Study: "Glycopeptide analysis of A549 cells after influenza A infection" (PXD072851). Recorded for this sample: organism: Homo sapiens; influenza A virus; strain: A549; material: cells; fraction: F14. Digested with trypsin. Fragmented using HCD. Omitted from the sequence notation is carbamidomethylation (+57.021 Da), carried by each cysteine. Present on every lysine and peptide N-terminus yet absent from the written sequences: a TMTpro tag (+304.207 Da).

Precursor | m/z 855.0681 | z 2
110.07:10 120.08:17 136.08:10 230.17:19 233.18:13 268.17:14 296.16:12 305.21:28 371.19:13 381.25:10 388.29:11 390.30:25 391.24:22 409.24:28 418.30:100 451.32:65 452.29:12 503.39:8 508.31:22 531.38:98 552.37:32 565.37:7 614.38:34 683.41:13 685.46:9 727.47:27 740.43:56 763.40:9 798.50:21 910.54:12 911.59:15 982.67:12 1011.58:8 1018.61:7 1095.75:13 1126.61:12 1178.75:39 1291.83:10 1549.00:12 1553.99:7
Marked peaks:
- 451.32: y1 +K
- 614.38: y2 +Y
- 727.47: y3 +L
- 798.50: y4 +A
- 911.59: y5 +L
- 1178.75: y8 +PGI
- 1291.83: y9 +L
- 418.30: b1 +L
- 531.38: b2 +L
- 685.46: b4 +PG
- 982.67: b7 +ILA
- 1095.75: b8 +L
- 390.30: a1
- 503.39: a2
- 268.17: int(LPG)
- 381.25: int(LPGI)
- 452.29: int(PGILA)
- 565.37: int(PGILAL)
- 136.08: Imm-Y
- 305.21: intact tag
Possible identities:
1. LLPGILALYK	confident
Modified residues: only the fixed ones
Elemental formula: C71[13C]14H143N13[15N]4O18
Precursor error: +4.0 ppm
Share of listed intensity explained: 62%
Backbone bonds with an ion: 8 of 9
Measured neutral mass: 1708.122 Da